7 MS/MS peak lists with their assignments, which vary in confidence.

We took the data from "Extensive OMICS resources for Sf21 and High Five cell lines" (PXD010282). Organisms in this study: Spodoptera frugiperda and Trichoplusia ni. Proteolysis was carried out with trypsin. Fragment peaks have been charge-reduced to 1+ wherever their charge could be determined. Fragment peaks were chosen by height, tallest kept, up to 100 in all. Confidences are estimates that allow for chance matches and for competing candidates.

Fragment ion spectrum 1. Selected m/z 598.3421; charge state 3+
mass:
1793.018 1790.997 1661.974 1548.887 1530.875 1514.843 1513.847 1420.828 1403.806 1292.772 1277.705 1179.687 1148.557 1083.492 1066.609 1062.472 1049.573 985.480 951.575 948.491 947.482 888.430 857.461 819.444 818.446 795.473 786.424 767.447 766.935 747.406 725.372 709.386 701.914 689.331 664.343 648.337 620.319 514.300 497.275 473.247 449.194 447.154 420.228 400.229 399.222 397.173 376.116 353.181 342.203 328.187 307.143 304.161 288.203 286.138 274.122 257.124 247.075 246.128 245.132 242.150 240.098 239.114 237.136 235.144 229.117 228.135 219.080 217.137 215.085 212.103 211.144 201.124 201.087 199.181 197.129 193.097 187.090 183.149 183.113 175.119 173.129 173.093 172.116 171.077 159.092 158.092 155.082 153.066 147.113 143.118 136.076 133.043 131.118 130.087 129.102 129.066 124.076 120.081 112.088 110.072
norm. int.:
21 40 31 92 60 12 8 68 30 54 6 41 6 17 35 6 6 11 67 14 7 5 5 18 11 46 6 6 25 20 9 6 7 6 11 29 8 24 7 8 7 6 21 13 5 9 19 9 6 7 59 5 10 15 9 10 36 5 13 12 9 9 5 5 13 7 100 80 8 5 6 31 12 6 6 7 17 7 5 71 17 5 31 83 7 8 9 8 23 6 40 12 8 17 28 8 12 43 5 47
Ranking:
1. MLQQLIDRPALPLER	almost certain
Peaks accounted for:
- 112.088: imm R-NH3
- 158.092: y1-NH3
- 175.119: y1
- 217.137: a2
- 245.132: b2
- 304.161: y2
- 342.203: int(LID)
- 497.275: y4-NH3
- 514.300: y4
- 701.914: y12-H2O(2+)
- 795.473: y7
- 951.575: y8
- 1049.573: y9-NH3
- 1066.609: y9
- 1179.687: y10
- 1292.772: y11
- 1403.806: y12-NH3
- 1420.828: y12
- 1530.875: y13-H2O
- 1548.887: y13
- 1661.974: y14
- 1793.018: precursor

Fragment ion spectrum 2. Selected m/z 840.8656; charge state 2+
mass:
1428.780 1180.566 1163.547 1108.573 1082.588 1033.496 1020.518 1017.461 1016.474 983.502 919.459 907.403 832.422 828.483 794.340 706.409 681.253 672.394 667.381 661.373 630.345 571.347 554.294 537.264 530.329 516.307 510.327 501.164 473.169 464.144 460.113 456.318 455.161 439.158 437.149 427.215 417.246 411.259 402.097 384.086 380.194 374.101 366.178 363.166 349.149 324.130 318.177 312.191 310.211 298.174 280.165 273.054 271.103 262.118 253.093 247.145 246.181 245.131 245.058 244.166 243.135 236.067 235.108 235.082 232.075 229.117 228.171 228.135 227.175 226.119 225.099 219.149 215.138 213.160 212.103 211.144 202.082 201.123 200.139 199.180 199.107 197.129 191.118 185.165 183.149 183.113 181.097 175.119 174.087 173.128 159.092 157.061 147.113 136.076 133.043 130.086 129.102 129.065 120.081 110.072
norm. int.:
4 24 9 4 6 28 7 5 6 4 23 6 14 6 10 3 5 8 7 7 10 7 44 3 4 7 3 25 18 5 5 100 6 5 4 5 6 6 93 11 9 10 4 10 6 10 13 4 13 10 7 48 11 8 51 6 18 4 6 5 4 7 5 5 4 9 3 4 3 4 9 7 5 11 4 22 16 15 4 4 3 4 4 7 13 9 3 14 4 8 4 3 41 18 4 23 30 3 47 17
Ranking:
1. C[Pyro-carbamidomethyl]EEVFNSC[Carbamidomethyl]TDPLVK	more likely than not
Peaks accounted for:
- 120.081: imm F
- 129.102: y1-H2O
- 130.086: y1-NH3
- 133.043: imm C(cam)
- 147.113: y1
- 174.087: int(NS-CO)
- 183.149: int(PL-CO)
- 185.165: int(LV-CO)
- 201.123: int(EV-CO)
- 202.082: int(NS)
- 211.144: int(PL)
- 213.160: int(LV)
- 219.149: int(VF-CO)
- 228.171: y2-H2O
- 229.117: int(EV)
- 245.058: a2
- 246.181: y2
- 247.145: int(VF)
- 262.118: int(FN)
- 273.054: b2
- 310.211: int(PLV)
- 349.149: int(FNS)
- 374.101: a3
- 384.086: b3-H2O
- 402.097: b3
- 456.318: y4
- 464.144: int(SC[Carbamidomethyl]TD)
- 473.169: a4
- 501.164: b4
- 571.347: y5
- 672.394: y6
- 832.422: y7
- 919.459: y8
- 1016.474: y9-NH3
- 1033.496: y9
- 1163.547: y10-NH3
- 1180.566: y10

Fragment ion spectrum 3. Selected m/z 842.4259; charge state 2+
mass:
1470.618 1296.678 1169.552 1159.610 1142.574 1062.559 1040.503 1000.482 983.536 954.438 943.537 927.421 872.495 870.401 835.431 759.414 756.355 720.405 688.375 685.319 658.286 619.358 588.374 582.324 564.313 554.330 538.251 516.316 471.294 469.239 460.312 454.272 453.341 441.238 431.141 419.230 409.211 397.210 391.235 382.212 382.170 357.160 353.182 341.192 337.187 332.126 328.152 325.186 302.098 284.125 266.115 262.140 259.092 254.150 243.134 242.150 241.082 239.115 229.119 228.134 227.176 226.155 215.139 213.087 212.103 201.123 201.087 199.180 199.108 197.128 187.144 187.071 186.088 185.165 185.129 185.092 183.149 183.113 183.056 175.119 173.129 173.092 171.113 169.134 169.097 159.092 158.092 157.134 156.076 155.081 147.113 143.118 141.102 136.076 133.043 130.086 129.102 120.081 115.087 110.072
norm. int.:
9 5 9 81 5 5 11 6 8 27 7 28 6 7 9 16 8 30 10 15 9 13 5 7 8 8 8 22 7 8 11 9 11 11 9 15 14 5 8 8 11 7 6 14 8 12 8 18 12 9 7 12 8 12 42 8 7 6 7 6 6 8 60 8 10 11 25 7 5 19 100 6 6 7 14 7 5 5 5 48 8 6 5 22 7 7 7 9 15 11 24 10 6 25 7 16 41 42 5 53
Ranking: no confident match

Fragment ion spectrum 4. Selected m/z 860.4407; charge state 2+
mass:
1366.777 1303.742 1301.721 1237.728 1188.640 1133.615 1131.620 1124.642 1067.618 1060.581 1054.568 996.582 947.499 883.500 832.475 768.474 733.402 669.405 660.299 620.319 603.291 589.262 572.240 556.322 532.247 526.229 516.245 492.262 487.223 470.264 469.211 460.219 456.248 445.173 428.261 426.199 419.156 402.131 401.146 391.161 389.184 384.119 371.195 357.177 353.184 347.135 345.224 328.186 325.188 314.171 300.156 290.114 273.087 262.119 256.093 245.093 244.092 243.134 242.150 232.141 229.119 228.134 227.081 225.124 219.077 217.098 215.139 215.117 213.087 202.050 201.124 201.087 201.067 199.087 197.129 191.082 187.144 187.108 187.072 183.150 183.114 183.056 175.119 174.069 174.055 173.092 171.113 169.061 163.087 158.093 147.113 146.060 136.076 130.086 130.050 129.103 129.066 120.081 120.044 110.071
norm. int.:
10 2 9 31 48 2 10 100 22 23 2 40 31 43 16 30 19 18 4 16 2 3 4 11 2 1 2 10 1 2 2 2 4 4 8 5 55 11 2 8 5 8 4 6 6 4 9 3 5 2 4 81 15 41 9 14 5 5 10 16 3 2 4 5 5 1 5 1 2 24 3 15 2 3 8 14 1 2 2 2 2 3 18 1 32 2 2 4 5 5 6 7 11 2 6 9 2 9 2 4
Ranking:
1. W[Dioxidation]AELGALDVLQM[Oxidation]LGR	highly likely
Peaks accounted for:
- 129.066: int(GA)
- 158.093: y1-NH3
- 171.113: int(LG)
- 173.092: int(AE-CO)
- 175.119: y1
- 191.082: a1
- 201.087: int(AE)
- 201.124: int(LD-CO)
- 215.117: y2-NH3
- 215.139: int(EL-CO)
- 225.124: int(EL-H2O)
- 229.119: int(LD)
- 232.141: y2
- 242.150: int(LQ)
- 243.134: int(EL)
- 262.119: a2
- 290.114: b2
- 300.156: int(ELG)
- 314.171: int(AEL)
- 328.186: int(LDV)
- 345.224: y3
- 357.177: int(GALD)
- 371.195: int(AELG)
- 389.184: int(LQM[Oxidation])
- 391.161: a3
- 401.146: b3-H2O
- 419.156: b3
- 428.261: y4-CH4SO
- 456.248: int(DVLQ)
- 492.262: y4
- 556.322: y5-CH4SO
- 589.262: b5
- 603.291: y5-NH3
- 620.319: y5
- 660.299: b6
- 669.405: y6-CH4SO
- 733.402: y6
- 768.474: y7-CH4SO
- 832.475: y7
- 883.500: y8-CH4SO
- 947.499: y8
- 996.582: y9-CH4SO
- 1060.581: y9
- 1067.618: y10-CH4SO
- 1124.642: y11-CH4SO
- 1131.620: y10
- 1188.640: y11
- 1237.728: y12-CH4SO
- 1301.721: y12
- 1366.777: y13-CH4SO

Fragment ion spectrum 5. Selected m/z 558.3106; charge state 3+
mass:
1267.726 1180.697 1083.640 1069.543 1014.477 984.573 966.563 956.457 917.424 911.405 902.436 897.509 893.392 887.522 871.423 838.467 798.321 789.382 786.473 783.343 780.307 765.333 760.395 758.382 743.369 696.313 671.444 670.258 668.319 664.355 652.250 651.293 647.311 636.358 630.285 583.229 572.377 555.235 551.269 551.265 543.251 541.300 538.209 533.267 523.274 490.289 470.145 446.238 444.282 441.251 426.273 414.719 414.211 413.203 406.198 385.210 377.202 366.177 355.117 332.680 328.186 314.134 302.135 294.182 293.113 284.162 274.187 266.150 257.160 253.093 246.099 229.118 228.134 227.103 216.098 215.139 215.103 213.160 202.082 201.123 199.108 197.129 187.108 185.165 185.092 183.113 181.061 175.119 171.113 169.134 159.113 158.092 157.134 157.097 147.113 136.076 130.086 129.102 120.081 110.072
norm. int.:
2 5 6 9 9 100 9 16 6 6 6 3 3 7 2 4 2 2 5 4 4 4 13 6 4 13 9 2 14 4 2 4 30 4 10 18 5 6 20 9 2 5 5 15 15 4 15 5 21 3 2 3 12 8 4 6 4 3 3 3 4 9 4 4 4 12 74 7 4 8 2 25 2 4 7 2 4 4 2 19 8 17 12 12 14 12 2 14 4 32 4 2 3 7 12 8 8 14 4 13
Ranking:
1. RQEHIYELILTEK selected as M+1	more likely than not
Peaks accounted for:
- 110.072: imm H
- 129.102: y1-H2O
- 130.086: y1-NH3
- 136.076: imm Y
- 147.113: y1
- 332.680: b5(2+)
- 377.202: y3
- 414.211: b3
- 490.289: y4
- 523.274: a4
- 551.269: b4
- 636.358: a5
- 664.355: b5
- 956.457: b7
- 1069.543: b8

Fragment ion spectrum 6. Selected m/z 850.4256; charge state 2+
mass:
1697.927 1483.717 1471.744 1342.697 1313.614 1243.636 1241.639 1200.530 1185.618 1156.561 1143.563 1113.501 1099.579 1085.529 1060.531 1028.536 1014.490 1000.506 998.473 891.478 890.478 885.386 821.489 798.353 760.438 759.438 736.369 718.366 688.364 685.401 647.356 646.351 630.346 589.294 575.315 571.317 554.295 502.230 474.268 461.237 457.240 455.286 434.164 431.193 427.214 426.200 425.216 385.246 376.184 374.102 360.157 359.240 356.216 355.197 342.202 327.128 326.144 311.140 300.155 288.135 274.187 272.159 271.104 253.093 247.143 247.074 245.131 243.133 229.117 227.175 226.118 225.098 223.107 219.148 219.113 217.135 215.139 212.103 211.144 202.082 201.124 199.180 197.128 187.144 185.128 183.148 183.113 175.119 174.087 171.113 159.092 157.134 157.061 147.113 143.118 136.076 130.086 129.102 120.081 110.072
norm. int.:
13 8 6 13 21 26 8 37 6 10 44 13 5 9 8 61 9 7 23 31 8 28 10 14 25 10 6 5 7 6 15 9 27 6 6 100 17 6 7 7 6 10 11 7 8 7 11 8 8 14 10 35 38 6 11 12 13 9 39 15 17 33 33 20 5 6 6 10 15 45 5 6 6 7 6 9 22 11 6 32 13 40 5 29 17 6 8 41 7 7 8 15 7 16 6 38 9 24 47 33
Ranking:
1. TLGLLSDLSGGYSC[Carbamidomethyl]VR selected as M+2	highly likely
Peaks accounted for:
- 136.076: imm Y
- 175.119: y1
- 187.144: a2
- 197.128: b2-H2O
- 202.082: int(SGG)
- 215.139: b2
- 272.159: b3
- 274.187: y2
- 385.246: b4
- 798.353: y7
- 885.386: y8
- 998.473: y9
- 1113.501: y10
- 1200.530: y11
- 1313.614: y12
- 1483.717: y14

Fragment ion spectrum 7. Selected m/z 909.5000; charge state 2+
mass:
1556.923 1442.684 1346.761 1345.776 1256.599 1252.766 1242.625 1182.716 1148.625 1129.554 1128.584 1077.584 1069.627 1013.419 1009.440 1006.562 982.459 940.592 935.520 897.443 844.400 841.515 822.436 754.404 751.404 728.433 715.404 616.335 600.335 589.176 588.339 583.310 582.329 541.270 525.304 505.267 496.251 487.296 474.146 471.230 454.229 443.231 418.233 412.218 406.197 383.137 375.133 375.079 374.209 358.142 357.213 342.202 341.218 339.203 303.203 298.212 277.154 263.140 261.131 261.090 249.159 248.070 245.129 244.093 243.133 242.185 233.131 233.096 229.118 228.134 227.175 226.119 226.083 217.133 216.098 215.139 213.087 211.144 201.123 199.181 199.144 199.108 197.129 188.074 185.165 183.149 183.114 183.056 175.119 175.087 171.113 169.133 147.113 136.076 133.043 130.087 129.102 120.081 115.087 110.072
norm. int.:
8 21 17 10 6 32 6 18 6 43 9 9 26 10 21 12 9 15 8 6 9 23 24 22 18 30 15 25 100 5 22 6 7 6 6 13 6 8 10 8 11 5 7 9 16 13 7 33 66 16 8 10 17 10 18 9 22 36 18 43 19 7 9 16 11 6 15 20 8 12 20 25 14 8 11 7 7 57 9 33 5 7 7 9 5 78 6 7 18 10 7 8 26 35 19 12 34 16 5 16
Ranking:
1. MEPIYLEVIKPQIDK selected as M+2	almost certain
Peaks accounted for:
- 129.102: y1-H2O
- 130.087: y1-NH3
- 136.076: imm Y
- 147.113: y1
- 233.096: a2
- 261.090: b2
- 339.203: int(PQI)
- 342.202: int(LEV)
- 357.213: y3-H2O
- 358.142: b3
- 374.209: int(PIY)
- 406.197: int(YLE)
- 443.231: a4
- 454.229: int(PQID)
- 471.230: b4
- 487.296: int(PIYL)
- 505.267: int(YLEV)
- 582.329: y5-H2O
- 583.310: y5-NH3
- 600.335: y5
- 616.335: int(PIYLE)
- 715.404: int(PIYLEV)
- 728.433: y6
- 841.515: y7
- 940.592: y8
- 1069.627: y9
- 1182.716: y10
- 1345.776: y11